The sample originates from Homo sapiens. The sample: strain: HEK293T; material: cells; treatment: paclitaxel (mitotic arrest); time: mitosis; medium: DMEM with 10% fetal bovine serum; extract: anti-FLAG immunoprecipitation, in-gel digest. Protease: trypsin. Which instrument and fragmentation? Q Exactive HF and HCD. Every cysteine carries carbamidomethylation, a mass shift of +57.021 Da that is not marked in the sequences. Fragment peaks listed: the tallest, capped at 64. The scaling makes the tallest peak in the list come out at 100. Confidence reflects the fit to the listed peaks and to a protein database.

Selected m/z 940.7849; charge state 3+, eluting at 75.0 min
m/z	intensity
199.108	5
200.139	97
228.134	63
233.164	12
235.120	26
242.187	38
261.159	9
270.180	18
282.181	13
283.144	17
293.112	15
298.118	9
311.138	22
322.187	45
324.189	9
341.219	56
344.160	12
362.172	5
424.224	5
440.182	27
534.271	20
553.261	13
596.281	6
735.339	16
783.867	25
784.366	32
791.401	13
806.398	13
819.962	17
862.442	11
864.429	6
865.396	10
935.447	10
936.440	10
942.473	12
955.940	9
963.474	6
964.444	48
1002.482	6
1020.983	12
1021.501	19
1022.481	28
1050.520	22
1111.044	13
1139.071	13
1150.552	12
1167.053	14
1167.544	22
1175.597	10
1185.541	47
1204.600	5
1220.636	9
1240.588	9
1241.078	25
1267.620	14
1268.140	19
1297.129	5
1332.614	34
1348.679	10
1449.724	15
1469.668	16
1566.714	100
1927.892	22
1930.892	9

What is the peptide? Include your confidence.
NLIFYELPTYPHFYSEICNMLR 90%

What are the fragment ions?
199.108 internal-PT | 200.139 a2 | 228.134 b2 | 233.164 internal-IF-CO | 235.120 internal-PH | 261.159 internal-IF | 283.144 internal-FY-CO | 293.112 internal-YE | 311.138 internal-FY | 324.189 b3-NH3 | 341.219 b3 | 344.160 internal-PTY-H2O | 362.172 internal-PTY | 424.224 internal-IFY | 440.182 internal-FYE | 596.281 internal-PTYPH | 735.339 y11++ | 783.867 y12++ | 784.366 y12++ M+1 | 806.398 y6 | 865.396 y13++ | 935.447 y7 | 955.940 y15-NH3++ | 964.444 y15++ | 1020.983 y16++ | 1022.481 y8 | 1167.053 y18++ | 1167.544 y9-H2O | 1185.541 y9 | 1240.588 y19++ | 1297.129 y20++ | 1332.614 y10 | 1469.668 y11 | 1566.714 y12 | 1927.892 y15